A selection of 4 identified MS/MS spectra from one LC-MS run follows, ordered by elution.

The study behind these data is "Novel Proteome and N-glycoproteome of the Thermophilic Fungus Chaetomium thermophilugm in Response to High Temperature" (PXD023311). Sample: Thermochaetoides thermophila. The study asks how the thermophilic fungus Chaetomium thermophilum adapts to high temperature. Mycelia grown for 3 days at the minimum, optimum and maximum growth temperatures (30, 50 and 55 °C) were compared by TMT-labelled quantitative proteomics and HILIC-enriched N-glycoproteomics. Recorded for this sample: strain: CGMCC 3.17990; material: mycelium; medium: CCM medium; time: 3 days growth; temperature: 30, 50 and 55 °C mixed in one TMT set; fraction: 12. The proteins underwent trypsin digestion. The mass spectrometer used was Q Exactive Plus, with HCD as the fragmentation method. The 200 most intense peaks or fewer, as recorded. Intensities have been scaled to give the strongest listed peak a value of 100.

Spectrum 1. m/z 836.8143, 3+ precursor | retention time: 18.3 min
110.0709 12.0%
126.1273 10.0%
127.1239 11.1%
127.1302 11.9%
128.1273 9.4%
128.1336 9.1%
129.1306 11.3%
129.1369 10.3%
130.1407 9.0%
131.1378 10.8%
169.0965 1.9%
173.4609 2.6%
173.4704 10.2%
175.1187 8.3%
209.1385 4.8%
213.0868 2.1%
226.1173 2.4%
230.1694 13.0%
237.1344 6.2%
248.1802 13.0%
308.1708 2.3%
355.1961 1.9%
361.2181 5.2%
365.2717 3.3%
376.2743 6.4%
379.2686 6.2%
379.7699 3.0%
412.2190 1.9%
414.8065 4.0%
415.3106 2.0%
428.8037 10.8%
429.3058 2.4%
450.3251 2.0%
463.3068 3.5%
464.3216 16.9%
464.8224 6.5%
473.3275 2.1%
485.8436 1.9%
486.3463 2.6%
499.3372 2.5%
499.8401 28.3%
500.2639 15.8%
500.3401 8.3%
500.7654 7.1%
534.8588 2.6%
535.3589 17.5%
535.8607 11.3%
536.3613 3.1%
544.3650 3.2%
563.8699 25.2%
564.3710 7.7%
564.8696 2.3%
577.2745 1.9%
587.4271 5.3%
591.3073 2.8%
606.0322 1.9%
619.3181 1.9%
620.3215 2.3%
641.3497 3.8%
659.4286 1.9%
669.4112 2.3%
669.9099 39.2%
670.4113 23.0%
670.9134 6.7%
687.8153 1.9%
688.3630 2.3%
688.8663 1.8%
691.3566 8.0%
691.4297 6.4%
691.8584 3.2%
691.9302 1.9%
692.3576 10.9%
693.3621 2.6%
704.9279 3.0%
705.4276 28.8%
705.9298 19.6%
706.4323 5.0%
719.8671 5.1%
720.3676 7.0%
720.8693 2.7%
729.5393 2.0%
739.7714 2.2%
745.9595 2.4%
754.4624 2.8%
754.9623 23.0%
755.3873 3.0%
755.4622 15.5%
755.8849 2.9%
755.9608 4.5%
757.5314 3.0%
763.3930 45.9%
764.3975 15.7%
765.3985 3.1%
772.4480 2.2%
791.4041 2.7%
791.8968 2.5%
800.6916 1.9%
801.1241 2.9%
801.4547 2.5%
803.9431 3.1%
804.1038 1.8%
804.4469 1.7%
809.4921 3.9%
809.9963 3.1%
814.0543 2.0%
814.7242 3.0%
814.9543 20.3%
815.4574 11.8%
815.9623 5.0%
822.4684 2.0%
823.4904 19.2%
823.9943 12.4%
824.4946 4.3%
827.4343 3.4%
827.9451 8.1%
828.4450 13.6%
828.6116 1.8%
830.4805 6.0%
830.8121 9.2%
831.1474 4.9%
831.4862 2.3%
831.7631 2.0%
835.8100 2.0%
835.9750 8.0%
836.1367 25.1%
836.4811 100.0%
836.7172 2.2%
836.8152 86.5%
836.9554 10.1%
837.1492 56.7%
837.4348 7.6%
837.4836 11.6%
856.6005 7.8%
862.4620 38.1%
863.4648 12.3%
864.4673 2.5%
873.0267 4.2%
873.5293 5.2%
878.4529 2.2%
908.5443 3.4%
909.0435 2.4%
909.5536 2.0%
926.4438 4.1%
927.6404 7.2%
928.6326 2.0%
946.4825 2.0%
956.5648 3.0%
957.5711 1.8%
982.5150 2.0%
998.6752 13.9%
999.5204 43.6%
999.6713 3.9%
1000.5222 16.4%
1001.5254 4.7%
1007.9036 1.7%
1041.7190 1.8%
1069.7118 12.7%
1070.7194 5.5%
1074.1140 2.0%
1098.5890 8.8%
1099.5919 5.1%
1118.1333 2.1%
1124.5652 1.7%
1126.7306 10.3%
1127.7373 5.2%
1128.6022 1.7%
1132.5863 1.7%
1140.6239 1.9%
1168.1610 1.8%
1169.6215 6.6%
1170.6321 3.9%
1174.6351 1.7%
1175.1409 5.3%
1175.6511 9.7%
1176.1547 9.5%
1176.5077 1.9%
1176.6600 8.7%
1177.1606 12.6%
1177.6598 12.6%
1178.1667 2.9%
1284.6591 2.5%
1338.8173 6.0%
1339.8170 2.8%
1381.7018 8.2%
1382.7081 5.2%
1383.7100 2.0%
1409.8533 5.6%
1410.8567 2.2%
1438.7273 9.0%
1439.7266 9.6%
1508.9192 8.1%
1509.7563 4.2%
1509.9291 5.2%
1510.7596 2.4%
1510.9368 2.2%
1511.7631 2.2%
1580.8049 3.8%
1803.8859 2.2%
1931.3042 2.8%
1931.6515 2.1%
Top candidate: (tmt)-K(tmt)GLVAAAGPDAVHVATTESVR isolated at M+1
Confidence: near certain, 99%
Lower-ranked matches: none in contention
Calculated mass: 2506.4273 Da
Matched intensity: 78%
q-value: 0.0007
Neutral mass: 2507.421 Da (M+1 peak)
Order taken from the database: G2-L3, T17-E18, S19-V20
Marked peaks:
  836.48 precursor+++
  836.82 precursor+++ 13C
  837.15 precursor+++ 13C2
  763.39 y7
  999.52 y9
  669.91 b10++
  862.46 y8
  705.43 b11++
  499.84 b6++
  563.87 b8++
  670.41 b10++ 13C
  754.96 b12++
  705.93 b11++ 13C
  823.49 b13++
  535.36 b7++
  464.32 b5++
  1000.52 y9 13C
  500.26 y9++
  764.40 y7 13C
  755.46 b12++ 13C
  998.68 b6
  230.17 cleaved tag
  1069.71 b7
  823.99 b13++ 13C
  863.46 y8 13C
  110.07 imm H
  127.13 reporter
  837.48 precursor+++ 13C3
  129.13 reporter
  535.86 b7++ 13C
  127.12 reporter
  692.36 y6
  428.80 b4++
  131.14 reporter
  129.14 reporter
  1126.73 b8
  126.13 reporter
  1439.73 y14 13C
  128.13 reporter
  830.81 precursor-H2O+++ 13C
  128.13 reporter
  130.14 reporter
  1438.73 y14
  1098.59 y10
  500.34 b6++ 13C
  175.12 y1
  1381.70 y13
  1508.92 b12
  691.36 y13++
  856.60 b4
  564.37 b8++ 13C
  927.64 b5
  500.77 y9++ 13C
  720.37 y14++ 13C
  670.91 b10++ 13C2
  1169.62 y11
  464.82 b5++ 13C
  237.13 int(VH)
  379.27 b3++
  1338.82 b10
  830.48 precursor-H2O+++
  1409.85 b11
  1070.72 b7 13C
  587.43 b1
  1509.93 b12 13C
  361.22 y3
  1127.74 b8 13C
  1382.71 y13 13C
  873.53 b14++ 13C
  1099.59 y10 13C
  719.87 y14++
  706.43 b11++ 13C2
  831.15 precursor-H2O+++ 13C2
  209.14 int(VH-CO)
  1001.53 y9 13C2
  755.96 b12++ 13C2
  824.49 b13++ 13C2
  1509.76 y15
  873.03 b14++
  999.67 b6 13C
  1170.63 y11 13C
  1580.80 y16
  908.54 b15++
  691.86 y13++ 13C
  536.36 b7++ 13C2
  765.40 y7 13C2
  755.39 y15++
  757.53 b3
  379.77 b3++ 13C
  755.88 y15++ 13C
  1339.82 b10 13C
  591.31 y5
  720.87 y14++ 13C2
  693.36 y6 13C
  864.47 y8 13C2
  1284.66 y12
  1510.76 y15 13C
  429.31 b4++ 13C
  909.04 b15++ 13C
  226.12 int(AGP)
  745.96 b12-H2O++
  564.87 b8++ 13C2
  308.17 int(AVH)
  831.49 precursor-H2O+++ 13C3
  620.32 int(PDAVHV) 13C
  1511.76 y15 13C2
  1510.94 b12 13C2
  1410.86 b11 13C
  213.09 int(PD)
  1074.11 b18++
  1383.71 y13 13C2
  729.54 a3
  619.32 int(PDAVHV)
  1041.72 a7
  828.61 a4

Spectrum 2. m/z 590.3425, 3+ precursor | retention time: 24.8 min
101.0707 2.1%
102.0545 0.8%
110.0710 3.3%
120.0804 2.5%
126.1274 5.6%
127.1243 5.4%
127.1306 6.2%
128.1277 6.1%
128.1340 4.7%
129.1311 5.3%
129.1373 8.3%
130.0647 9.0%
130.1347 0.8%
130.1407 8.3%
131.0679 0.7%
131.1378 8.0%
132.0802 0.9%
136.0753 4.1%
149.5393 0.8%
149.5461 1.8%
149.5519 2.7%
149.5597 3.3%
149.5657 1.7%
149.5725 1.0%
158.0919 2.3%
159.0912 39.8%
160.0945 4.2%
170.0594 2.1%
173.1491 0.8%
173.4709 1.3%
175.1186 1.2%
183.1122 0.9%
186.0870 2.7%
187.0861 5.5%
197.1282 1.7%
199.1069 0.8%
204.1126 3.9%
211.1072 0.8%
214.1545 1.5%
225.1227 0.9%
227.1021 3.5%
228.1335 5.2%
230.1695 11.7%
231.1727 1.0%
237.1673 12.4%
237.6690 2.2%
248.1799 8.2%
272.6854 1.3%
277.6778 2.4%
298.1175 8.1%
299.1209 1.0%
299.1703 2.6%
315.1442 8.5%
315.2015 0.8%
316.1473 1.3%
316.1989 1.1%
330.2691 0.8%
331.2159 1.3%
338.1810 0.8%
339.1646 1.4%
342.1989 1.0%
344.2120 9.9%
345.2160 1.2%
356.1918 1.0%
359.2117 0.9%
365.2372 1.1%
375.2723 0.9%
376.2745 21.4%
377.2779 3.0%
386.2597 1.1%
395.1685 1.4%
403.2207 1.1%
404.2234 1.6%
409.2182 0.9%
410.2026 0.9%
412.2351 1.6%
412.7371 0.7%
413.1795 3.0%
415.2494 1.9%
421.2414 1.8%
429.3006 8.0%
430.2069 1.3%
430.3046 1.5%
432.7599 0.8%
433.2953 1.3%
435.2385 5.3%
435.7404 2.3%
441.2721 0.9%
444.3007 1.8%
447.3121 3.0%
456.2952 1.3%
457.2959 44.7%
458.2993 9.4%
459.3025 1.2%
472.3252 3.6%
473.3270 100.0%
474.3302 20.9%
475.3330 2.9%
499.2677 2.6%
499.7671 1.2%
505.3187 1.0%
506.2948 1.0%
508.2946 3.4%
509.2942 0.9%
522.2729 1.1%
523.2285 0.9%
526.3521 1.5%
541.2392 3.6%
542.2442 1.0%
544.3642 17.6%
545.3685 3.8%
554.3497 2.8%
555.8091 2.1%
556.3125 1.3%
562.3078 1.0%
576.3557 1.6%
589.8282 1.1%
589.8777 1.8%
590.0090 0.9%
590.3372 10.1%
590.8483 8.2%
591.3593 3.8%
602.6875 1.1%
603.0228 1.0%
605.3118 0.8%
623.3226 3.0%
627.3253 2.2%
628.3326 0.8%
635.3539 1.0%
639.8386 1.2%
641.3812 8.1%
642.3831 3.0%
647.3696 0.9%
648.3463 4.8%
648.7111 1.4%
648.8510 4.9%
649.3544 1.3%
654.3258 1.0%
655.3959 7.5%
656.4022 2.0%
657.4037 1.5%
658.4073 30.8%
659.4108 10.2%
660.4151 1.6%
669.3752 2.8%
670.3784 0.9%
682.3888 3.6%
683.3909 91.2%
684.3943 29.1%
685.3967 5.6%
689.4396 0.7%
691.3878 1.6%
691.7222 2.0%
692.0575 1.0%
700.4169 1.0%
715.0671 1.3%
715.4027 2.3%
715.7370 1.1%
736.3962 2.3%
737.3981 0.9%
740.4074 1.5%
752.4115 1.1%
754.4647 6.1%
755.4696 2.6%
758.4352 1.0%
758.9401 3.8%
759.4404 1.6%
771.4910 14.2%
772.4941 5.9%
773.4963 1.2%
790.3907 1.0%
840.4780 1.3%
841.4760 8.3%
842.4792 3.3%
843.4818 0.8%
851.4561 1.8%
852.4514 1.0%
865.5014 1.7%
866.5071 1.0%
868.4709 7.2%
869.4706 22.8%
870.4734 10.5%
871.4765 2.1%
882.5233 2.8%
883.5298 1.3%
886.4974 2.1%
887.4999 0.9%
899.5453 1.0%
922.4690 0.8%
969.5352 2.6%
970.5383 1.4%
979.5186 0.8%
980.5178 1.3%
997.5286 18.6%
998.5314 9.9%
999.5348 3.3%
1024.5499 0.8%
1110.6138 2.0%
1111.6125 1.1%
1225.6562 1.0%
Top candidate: (tmt)-NIPEWQLNAPK(tmt) isolated at M+1
Confidence: near certain, 99%
Lower-ranked matches: none in contention
Calculated mass: 1767.0085 Da
Matched intensity: 76%
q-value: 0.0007
Neutral mass: 1768.006 Da (M+1 peak)
Order taken from the database: none
Marked peaks:
  473.33 y2
  683.39 b4
  457.30 b2
  159.09 imm W
  658.41 y4
  684.39 b4 13C
  869.47 b5
  376.27 y1
  474.33 y2 13C
  997.53 b6
  544.36 y3
  771.49 y5
  237.17 y2++
  230.17 cleaved tag
  870.47 b5 13C
  659.41 y4 13C
  998.53 b6 13C
  344.21 b1
  458.30 b2 13C
  315.14 int(WQ)
  130.14 reporter
  129.14 reporter
  841.48 a5
  641.38 y4-NH3
  429.30 a2
  131.14 reporter
  655.40 a4
  127.13 reporter
  128.13 reporter
  754.46 y5-NH3
  772.49 y5 13C
  685.40 b4 13C2
  126.13 reporter
  127.12 reporter
  129.13 reporter
  228.13 int(LN)
  128.13 reporter
  160.09 imm W 13C
  545.37 y3 13C
  541.24 int(PEWQ)
  227.10 int(PE)
  999.53 b6 13C2
  842.48 a5 13C
  413.18 int(PEW)
  642.38 y4-NH3 13C
  377.28 y1 13C
  475.33 y2 13C2
  882.52 y6-NH3
  554.35 b3
  186.09 int(NA)
  755.47 y5-NH3 13C
  299.17 int(LNA)
  969.54 a6
  158.09 int(NA-CO)
  237.67 y2++ 13C
  871.48 b5 13C2
  101.07 imm Q
  1110.61 b7
  656.40 a4 13C
  851.46 b5-H2O
  660.42 y4 13C2
  430.30 a2 13C
  657.40 a4 13C2
  526.35 a3
  970.54 a6 13C
  395.17 int(PEW-H2O)
  883.53 y6-NH3 13C
  272.69 y3++
  980.52 b6-H2O 13C
  316.15 int(WQ) 13C
  459.30 b2 13C2
  345.22 b1 13C
  773.50 y5 13C2
  1111.61 b7 13C
  654.33 int(PEWQL)
  899.55 y6
  231.17 cleaved tag 13C
  542.24 int(PEWQ) 13C
  356.19 int(QLN)
  590.01 precursor+++
  199.11 int(PE-CO)
  843.48 a5 13C2
  979.52 b6-H2O
  130.13 reporter
  102.05 imm E

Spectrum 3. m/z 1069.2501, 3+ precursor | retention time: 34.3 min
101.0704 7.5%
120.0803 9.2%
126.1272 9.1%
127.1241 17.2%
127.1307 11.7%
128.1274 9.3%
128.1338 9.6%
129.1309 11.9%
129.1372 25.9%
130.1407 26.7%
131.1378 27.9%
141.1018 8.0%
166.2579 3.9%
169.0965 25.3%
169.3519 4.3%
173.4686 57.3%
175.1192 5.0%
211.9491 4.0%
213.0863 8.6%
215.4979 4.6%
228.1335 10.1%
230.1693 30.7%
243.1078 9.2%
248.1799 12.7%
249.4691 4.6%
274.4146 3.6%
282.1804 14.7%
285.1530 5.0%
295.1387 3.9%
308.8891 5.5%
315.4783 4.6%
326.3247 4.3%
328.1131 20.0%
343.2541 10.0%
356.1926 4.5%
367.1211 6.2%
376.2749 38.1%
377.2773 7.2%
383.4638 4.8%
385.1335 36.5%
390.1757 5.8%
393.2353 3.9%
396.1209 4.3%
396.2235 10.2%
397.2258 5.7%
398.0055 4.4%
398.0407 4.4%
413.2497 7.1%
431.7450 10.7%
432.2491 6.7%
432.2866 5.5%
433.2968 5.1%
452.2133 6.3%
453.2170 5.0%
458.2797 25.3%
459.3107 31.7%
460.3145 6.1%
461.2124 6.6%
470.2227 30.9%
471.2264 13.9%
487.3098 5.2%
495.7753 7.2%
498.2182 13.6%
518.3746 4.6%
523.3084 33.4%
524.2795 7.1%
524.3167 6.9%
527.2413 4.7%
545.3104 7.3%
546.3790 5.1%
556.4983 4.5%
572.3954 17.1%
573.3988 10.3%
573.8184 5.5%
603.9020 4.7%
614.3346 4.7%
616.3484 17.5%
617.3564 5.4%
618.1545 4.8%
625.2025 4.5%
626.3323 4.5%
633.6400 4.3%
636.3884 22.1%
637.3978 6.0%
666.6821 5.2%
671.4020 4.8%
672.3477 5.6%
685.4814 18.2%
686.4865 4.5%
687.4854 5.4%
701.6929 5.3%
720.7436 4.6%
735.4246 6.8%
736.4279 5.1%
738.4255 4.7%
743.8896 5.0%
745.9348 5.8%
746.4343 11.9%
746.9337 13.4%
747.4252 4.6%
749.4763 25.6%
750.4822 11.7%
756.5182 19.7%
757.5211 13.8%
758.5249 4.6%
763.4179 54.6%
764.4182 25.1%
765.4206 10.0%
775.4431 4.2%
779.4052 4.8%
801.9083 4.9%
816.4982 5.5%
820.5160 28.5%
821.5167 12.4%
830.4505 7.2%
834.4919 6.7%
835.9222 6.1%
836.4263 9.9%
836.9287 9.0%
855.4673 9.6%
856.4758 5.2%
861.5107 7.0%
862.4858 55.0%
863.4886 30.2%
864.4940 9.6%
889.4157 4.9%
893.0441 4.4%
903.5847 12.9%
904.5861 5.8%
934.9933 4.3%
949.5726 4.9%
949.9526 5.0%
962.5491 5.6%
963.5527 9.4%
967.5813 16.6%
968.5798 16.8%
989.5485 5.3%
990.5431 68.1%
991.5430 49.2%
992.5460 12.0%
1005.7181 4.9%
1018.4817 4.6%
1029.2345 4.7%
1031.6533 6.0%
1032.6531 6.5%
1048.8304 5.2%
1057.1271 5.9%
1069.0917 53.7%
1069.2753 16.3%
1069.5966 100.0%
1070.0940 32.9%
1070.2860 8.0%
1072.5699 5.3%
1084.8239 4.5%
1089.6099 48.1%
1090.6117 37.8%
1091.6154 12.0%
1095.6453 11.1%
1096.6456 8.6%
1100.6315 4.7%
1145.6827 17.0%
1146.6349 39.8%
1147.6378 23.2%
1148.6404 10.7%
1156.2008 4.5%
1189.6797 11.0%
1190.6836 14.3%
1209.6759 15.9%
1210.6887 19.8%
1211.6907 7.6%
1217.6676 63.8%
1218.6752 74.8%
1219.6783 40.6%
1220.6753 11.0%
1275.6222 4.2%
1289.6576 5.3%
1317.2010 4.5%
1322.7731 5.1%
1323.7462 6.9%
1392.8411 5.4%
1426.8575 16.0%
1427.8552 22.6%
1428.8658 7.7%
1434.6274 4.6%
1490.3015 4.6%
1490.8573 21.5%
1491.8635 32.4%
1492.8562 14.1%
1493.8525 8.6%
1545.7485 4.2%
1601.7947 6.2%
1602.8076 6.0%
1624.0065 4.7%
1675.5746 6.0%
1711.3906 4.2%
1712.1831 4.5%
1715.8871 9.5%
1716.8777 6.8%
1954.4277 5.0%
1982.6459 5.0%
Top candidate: (tmt)-LDGTFVQVGAPDDGLPAINQFALIM(ox)K(tmt) isolated at M+1
Confidence: near certain, 99%
Lower-ranked matches: none in contention
Calculated mass: 3203.7306 Da
Matched intensity: 69%
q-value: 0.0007
Neutral mass: 3204.728 Da (M+1 peak)
Order taken from the database: G3-T4, P11-G14, P16-A17
Marked peaks:
  1218.68 b10 13C
  990.54 b7
  1217.67 b10
  862.49 b6
  763.42 b5
  991.54 b7 13C
  1089.61 b8
  1219.68 b10 13C2
  1146.63 b9
  376.27 y1
  1090.61 b8 13C
  385.13 int(PDDG)
  523.31 y2
  1491.86 y11 13C
  459.31 y2-CH4SO
  230.17 cleaved tag
  863.49 b6 13C
  820.52 y5
  131.14 reporter
  130.14 reporter
  129.14 reporter
  749.48 y4
  458.28 b2
  169.10 int(AP)
  764.42 b5 13C
  1147.64 b9 13C
  1427.86 y11-CH4SO 13C
  636.39 y3
  1490.86 y11
  328.11 int(PDD)
  1210.69 y8 13C
  756.52 y5-CH4SO
  685.48 y4-CH4SO
  616.35 b4
  127.12 reporter
  572.40 y3-CH4SO
  1145.68 y8-CH4SO
  968.58 y6 13C
  967.58 y6
  1426.86 y11-CH4SO
  1209.68 y8
  282.18 int(LPA)
  1190.68 a10 13C
  1492.86 y11 13C2
  757.52 y5-CH4SO 13C
  498.22 int(PDDGL)
  746.93 y11++ 13C2
  903.58 y6-CH4SO
  821.52 y5 13C
  1091.62 b8 13C2
  992.55 b7 13C2
  129.13 reporter
  746.43 y11++ 13C
  127.13 reporter
  750.48 y4 13C
  1095.65 y7
  1189.68 a10
  1220.68 b10 13C3
  1148.64 b9 13C2
  573.40 y3-CH4SO 13C
  396.22 int(PAIN)
  228.13 int(VQ)
  765.42 b5 13C2
  343.25 b1
  128.13 reporter
  864.49 b6 13C2
  963.55 a7 13C
  128.13 reporter
  120.08 imm F
  243.11 int(NQ)
  126.13 reporter
  213.09 int(PD)
  1493.85 y11 13C3
  1096.65 y7 13C
  141.10 int(AP-CO)
  1428.87 y11-CH4SO 13C2
  1211.69 y8 13C2
  101.07 imm Q
  377.28 y1 13C
  524.28 int(PAINQ)
  524.32 y2 13C
  735.42 a5
  834.49 a6
  461.21 int(NQFA)
  1601.79 b14
  460.31 y2-CH4SO 13C
  1602.81 b14 13C
  637.40 y3 13C
  745.93 y11++
  390.18 int(NQF)
  904.59 y6-CH4SO 13C
  397.23 int(PAIN) 13C
  962.55 a7
  617.36 b4 13C
  487.31 a3
  736.43 a5 13C
  1322.77 y9
  285.15 int(QVG)
  758.52 y5-CH4SO 13C2
  686.49 y4-CH4SO 13C
  356.19 int(INQ)

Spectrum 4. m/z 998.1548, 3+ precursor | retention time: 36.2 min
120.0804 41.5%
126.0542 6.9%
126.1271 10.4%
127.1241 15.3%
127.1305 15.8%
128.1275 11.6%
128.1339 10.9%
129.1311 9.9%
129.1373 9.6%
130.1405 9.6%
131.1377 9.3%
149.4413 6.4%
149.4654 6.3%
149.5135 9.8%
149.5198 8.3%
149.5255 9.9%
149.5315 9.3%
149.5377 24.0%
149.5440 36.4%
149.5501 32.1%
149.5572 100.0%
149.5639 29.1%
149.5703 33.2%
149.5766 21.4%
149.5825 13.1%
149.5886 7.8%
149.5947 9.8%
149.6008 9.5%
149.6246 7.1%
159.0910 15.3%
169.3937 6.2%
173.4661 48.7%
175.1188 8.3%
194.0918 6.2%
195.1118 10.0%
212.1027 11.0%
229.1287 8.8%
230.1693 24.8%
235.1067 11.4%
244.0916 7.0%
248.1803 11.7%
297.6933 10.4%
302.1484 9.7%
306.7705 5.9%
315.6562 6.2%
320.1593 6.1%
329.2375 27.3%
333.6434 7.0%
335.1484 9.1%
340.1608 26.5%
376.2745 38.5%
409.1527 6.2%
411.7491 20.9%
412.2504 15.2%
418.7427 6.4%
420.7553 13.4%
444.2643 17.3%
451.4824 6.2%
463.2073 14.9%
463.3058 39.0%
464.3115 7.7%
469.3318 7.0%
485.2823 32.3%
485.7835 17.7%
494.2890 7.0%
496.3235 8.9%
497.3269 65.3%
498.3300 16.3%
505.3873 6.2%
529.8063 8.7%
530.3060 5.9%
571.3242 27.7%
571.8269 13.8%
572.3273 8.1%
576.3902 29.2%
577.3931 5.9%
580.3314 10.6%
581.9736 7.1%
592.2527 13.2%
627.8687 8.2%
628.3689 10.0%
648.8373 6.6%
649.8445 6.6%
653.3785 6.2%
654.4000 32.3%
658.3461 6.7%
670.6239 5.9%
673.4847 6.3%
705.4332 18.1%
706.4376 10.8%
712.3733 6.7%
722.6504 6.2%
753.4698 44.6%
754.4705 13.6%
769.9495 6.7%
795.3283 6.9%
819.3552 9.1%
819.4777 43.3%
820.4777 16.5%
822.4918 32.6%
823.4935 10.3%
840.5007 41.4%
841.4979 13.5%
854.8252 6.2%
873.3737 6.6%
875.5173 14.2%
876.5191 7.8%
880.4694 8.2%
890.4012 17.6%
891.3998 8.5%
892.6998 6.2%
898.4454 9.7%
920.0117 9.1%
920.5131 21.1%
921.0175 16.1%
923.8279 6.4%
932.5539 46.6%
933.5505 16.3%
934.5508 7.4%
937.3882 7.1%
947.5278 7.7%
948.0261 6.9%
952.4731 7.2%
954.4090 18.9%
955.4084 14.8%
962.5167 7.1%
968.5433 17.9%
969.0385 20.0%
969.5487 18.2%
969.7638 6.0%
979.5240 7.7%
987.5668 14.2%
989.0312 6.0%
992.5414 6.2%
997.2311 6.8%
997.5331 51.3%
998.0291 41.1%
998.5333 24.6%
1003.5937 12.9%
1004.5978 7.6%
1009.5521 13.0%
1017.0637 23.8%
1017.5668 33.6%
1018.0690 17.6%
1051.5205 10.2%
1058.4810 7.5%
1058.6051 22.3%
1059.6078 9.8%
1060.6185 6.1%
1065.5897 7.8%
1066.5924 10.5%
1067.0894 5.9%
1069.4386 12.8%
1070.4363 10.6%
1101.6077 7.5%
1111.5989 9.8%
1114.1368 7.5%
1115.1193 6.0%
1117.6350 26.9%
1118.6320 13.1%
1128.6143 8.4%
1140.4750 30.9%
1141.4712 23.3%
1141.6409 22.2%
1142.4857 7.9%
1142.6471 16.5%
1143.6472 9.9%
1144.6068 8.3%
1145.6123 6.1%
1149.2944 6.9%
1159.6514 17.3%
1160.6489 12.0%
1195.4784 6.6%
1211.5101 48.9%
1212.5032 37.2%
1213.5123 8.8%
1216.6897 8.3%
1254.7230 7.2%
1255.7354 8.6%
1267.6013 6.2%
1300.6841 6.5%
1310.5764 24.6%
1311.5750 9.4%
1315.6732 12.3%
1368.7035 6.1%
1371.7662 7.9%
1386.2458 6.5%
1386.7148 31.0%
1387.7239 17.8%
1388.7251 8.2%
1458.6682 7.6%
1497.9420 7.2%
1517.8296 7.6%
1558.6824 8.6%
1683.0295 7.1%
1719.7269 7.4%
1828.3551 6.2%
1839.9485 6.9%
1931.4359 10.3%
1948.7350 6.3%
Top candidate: (tmt)-DVPLVSFATIC(cam)TFVAADNFTEQC(cam)R isolated at M+2
Confidence: near certain, 98%
Lower-ranked matches: none in contention
Calculated mass: 2989.4517 Da
Matched intensity: 29%
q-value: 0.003
Neutral mass: 2991.443 Da (M+2 peak)
Order taken from the database: D1-V2, P3-L4, I10-C11, T12-F13, N18-T20
Marked peaks:
  1211.51 y10
  753.47 b5
  120.08 imm F
  840.50 b6
  1212.50 y10 13C
  822.49 b6-H2O
  654.40 b4
  1140.48 y9
  230.17 cleaved tag
  1310.58 y11
  1141.47 y9 13C
  1058.61 b8
  1141.64 b9-H2O
  954.41 y7
  1159.65 b9
  444.26 b2
  1142.65 b9-H2O 13C
  127.13 reporter
  127.12 reporter
  463.21 y3
  955.41 y7 13C
  987.57 b7
  754.47 b5 13C
  841.50 b6 13C
  592.25 y4
  1069.44 y8
  1160.65 b9 13C
  128.13 reporter
  128.13 reporter
  1070.44 y8 13C
  126.13 reporter
  823.49 b6-H2O 13C
  1143.65 b9-H2O 13C2
  129.13 reporter
  1059.61 b8 13C
  302.15 int(FAT-H2O)
  130.14 reporter
  129.14 reporter
  1311.58 y11 13C
  131.14 reporter
  335.15 y2
  1213.51 y10 13C2
  1255.74 b10-H2O 13C
  1558.68 y13
  175.12 y1
  1254.72 b10-H2O
  937.39 y7-NH3
  409.15 int(C(cam)TF)
  320.16 int(FAT)
  1060.62 b8 13C2